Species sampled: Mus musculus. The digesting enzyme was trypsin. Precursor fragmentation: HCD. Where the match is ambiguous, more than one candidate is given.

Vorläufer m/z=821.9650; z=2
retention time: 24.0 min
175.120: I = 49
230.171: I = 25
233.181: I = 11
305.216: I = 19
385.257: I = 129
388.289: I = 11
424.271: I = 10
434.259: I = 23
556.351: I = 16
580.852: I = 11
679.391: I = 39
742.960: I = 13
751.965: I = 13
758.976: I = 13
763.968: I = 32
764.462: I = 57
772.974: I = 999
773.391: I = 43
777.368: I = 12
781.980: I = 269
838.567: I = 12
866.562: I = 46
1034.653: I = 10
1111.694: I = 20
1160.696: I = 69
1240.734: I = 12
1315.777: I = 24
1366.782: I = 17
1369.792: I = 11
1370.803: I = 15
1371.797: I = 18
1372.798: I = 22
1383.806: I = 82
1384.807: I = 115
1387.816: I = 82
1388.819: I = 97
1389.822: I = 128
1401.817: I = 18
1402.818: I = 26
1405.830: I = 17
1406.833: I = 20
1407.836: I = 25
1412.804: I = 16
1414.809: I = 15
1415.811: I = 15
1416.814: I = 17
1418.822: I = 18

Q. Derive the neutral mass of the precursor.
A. Using (m/z − 1.00728) × 2, the mass is 1641.915 Da.

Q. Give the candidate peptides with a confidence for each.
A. (+304.21)-EK(+304.21)PAGS(+79.97)PIR (prob. 0.99)

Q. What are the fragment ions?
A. 175.120 y(1)+, 385.257 y(3)+, 777.368 y(7)+, 434.259 b(1)+, 866.562 b(2)+, 1034.653 b(4)+, 679.391 y(7)-H3PO4+, 1111.694 y(8)-H3PO4+, 556.351 y(8)-H3PO4++, 1160.696 b(6)-H3PO4+, 580.852 b(6)-H3PO4++, 838.567 a(2)+, 772.974 prec-H3PO4++, 305.216 intact tag

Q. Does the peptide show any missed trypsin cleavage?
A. None were missed.